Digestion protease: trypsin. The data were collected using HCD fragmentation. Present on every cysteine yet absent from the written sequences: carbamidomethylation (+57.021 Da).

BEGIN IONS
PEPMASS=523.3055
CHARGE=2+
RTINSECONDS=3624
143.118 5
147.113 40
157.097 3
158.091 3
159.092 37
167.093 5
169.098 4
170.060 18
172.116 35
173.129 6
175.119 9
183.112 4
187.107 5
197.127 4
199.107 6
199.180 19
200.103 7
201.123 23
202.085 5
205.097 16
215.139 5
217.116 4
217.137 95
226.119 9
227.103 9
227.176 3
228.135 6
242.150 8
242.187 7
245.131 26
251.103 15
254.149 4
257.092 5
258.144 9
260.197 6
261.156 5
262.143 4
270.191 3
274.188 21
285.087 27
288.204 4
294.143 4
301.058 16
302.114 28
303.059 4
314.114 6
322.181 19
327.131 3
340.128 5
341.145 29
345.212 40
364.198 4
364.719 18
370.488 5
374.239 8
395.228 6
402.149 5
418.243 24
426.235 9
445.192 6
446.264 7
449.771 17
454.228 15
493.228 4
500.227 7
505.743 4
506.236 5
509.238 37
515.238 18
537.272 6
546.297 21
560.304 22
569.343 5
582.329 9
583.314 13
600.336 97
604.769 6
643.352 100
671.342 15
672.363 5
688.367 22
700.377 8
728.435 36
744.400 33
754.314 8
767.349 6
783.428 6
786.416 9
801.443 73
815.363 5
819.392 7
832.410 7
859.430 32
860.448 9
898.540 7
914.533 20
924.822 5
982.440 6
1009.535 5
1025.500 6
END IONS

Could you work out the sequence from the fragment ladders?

In neutral form, the 2+ precursor at m/z 523.3055 has a mass of 1044.596 Da.

Series: y; read from: C-terminus; start: water plus a proton (19.018):
y1 147.113: +128.095 = K
y2 260.197: +113.084 = L/I
y3 374.239: +114.042 = N
y5 600.336: +226.097 = a gap that fits E + P (order open)
y6 728.435: +128.099 = K
y8 898.540: +170.105 = a gap that fits A + V, or G + L/I (order open)
Remainder from the last y ion to MH+: 147.06 = F

b ions, from the N-terminus, starting at a proton (1.007):
b2 205.097: +204.090 = a gap that fits F + G (order open)
b 786.416: +581.319 = a stretch that the mass alone does not identify
From the last b ion to the whole peptide (MH+, less water): 241.18 = a gap that fits K + L/I (order open)

From b 205.097, y 898.540 and the neutral mass: 57.03 = G
From b 205.097, y 728.435 and the neutral mass: 113.08 = L/I

These singly charged ions give only part of the sequence: FGLK(226.097 Da)NLK. L is written for L/I.

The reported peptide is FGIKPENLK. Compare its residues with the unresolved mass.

226.097 = PE (calculated 226.095)
The peptide's calculated mass is 1044.597 Da.

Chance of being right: 99%
Ions assigned: 147.113 is y1 | 205.097 is b2 | 242.187 is y2-H2O | 260.197 is y2 | 364.719 is y6²⁺ | 374.239 is y3 | 449.771 is y8²⁺ | 582.329 is y5-H2O | 583.314 is y5-NH3 | 600.336 is y5 | 728.435 is y6 | 786.416 is b7 | 898.540 is y8